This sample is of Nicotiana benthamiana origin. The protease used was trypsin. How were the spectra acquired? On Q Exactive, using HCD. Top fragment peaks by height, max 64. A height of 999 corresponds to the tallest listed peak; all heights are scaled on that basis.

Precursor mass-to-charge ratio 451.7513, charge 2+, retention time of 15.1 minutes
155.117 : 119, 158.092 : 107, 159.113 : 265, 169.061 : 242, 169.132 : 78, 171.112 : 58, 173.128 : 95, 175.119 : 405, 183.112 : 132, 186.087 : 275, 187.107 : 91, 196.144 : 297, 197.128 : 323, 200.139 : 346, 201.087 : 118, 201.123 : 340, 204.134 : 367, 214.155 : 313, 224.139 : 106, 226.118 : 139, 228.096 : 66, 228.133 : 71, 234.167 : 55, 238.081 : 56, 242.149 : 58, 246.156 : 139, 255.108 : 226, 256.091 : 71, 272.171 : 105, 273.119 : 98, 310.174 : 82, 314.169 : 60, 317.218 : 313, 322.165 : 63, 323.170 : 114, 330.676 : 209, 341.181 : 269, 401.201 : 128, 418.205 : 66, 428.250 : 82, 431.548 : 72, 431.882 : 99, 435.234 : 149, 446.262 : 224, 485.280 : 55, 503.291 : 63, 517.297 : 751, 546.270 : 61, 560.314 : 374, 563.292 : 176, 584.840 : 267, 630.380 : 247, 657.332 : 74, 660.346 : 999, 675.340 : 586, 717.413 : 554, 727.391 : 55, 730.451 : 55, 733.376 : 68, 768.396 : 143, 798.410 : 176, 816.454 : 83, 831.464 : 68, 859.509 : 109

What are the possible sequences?
ANSLAQ(+0.98)LGK
Probability correct: 99%

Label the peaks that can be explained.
[(158.09, "a2"), (169.06, "b2-NH3"), (186.09, "b2"), (187.11, "y2-NH3"), (204.13, "y2"), (255.11, "b3-H2O"), (256.09, "b3-NH3"), (273.12, "b3"), (314.17, "internal LAQ(+0.98)"), (317.22, "y3"), (401.20, "internal SLAQ(+0.98)"), (428.25, "y4-H2O"), (446.26, "y4"), (517.30, "y5"), (630.38, "y6"), (717.41, "y7")]

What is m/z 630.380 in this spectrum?
Ion y6 is the peak at m/z 630.380: the last 6 residues (LAQLGK), charge 1+.